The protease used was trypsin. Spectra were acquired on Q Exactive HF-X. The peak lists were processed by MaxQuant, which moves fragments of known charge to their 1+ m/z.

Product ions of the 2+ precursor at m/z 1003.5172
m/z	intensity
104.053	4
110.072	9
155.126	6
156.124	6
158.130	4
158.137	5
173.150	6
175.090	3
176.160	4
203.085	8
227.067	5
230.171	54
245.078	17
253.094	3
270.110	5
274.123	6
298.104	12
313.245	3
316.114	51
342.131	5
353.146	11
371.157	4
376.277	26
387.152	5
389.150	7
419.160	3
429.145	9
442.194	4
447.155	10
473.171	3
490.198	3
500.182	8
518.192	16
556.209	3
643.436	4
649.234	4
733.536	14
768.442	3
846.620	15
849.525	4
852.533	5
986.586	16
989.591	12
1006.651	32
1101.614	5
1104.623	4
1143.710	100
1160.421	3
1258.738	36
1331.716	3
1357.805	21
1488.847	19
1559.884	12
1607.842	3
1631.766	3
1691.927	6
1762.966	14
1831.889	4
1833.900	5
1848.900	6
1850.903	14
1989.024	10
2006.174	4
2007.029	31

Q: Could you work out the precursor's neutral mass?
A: Using (m/z − 1.00728) × 2, the mass is 2005.020 Da.

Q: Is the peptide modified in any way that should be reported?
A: Yes, it carries carbamidomethylation on C10, a TMT 6/10/11-plex tag on K12 and a TMT 6/10/11-plex tag on K13.

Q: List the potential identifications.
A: EDAMAMVDHC[Carbamidomethyl]LK[TMT6plex]K[TMT6plex], 99%

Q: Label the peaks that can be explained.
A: 376.277 (y1); 733.536 (y2); 846.620 (y3); 1006.651 (y4); 1143.710 (y5); 1258.738 (y6); 1357.805 (y7); 1488.847 (y8); 1559.884 (y9); 245.078 (b2); 316.114 (b3); 447.155 (b4); 518.192 (b5); 649.234 (b6); 1160.421 (b10); 227.067 (b2-H2O); 298.104 (b3-H2O); 429.145 (b4-H2O); 500.182 (b5-H2O); 419.160 (a4); 490.198 (a5); 175.090 (AM-CO internal); 203.085 (AM internal); 253.094 (DH internal); 274.123 (C[Carbamidomethyl]L internal); 389.150 (DAMA internal); 768.442 (HC[Carbamidomethyl]LK[TMT6plex] internal); 104.053 (imm M); 110.072 (imm H); 230.171 (tag ion)

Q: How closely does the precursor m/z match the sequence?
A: Calculated m/z 1003.5173 implies an error of -0.1 ppm.

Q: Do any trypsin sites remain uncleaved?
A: 1, namely after K12.